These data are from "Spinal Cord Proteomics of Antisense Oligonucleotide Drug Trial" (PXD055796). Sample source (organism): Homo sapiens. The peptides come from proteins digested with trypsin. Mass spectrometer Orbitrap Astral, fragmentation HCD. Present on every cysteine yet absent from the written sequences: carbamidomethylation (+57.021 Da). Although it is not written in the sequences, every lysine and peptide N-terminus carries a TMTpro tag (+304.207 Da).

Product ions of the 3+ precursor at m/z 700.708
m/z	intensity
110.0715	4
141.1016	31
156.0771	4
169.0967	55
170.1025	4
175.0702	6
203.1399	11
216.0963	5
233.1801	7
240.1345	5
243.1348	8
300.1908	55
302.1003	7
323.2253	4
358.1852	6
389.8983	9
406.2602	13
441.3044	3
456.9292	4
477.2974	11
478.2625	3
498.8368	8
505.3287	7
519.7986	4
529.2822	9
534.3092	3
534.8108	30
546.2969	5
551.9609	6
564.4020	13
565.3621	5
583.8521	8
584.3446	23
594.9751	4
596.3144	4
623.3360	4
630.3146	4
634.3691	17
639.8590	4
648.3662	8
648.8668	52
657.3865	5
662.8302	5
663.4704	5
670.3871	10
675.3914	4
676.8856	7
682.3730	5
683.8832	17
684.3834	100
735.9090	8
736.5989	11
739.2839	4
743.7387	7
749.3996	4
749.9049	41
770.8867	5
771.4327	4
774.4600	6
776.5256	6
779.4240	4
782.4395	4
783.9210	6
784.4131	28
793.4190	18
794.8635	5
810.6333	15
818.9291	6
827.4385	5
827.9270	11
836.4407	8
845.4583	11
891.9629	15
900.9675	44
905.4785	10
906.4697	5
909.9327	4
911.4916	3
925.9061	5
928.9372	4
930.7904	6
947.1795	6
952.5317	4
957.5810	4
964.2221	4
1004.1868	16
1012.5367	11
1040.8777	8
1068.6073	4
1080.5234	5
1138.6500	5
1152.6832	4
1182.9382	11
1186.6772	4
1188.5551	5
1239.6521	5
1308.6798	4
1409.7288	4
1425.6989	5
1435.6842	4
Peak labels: 141.1016 (int. PA-CO) | 169.0967 (int. PA) | 175.0702 (int. SS) | 203.1399 (y2+) | 216.0963 (int. SQ) | 300.1908 (y3+) | 477.2974 (b3++) | 534.8108 (b4++) | 584.3446 (b5++) | 639.8590 (b6-H2O++) | 648.8668 (b6++) | 684.3834 (b7++) | 749.9049 (b8++) | 784.4131 (b9-H2O++) | 793.4190 (b9++) | 827.9270 (b10-H2O++) | 891.9629 (b11-H2O++) | 900.9675 (b11++) | 1068.6073 (b4+)
Top candidate: KTDDVEAMSSQPAL
Certainty: 98%
PTMs: only the fixed ones
Intensity explained: 51%
Protein: Microtubule-associated protein 1B (MAP1B, P46821)
Species: Homo sapiens
Peptide ends: one end was not made by the enzyme